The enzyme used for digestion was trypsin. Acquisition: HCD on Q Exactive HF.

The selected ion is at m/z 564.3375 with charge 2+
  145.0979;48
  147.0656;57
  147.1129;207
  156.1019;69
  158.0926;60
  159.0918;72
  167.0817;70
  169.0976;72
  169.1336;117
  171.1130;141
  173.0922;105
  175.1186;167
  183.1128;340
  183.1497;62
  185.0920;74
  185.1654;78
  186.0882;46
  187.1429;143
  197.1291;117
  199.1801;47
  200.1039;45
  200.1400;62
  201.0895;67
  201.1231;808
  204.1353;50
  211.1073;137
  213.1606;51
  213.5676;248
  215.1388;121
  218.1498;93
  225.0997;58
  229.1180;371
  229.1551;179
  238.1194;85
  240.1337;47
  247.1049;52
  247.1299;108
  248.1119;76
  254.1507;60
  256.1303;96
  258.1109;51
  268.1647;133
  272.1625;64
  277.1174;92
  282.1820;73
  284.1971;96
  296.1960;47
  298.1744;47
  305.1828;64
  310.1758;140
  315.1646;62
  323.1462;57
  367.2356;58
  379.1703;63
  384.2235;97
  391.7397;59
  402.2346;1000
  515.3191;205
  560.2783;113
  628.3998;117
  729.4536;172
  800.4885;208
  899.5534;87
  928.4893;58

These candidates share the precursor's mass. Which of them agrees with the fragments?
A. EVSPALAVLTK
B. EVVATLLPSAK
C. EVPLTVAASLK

Choice B, EVVATLLPSAK.

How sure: secure, 99%
Marked peaks: 147.1129 (y1), 218.1498 (y2), 305.1828 (y3), 402.2346 (y4), 515.3191 (y5), 628.3998 (y6), 729.4536 (y7), 800.4885 (y8), 899.5534 (y9), 229.1180 (b2), 200.1400 (y2-H2O), 384.2235 (y4-H2O), 391.7397 (y8-H2O²⁺), 211.1073 (b2-H2O), 310.1758 (b3-H2O), 201.1231 (a2), 145.0979 (internal-AT-CO), 167.0817 (internal-PS-H2O), 171.1130 (internal-VA), 173.0922 (internal-AT), 185.0920 (internal-PS), 187.1429 (internal-TL-CO), 197.1291 (internal-TL-H2O), 215.1388 (internal-TL), 238.1194 (internal-PSA-H2O), 254.1507 (internal-VAT-H2O), 256.1303 (internal-PSA), 272.1625 (internal-VAT), 298.1744 (internal-LPS)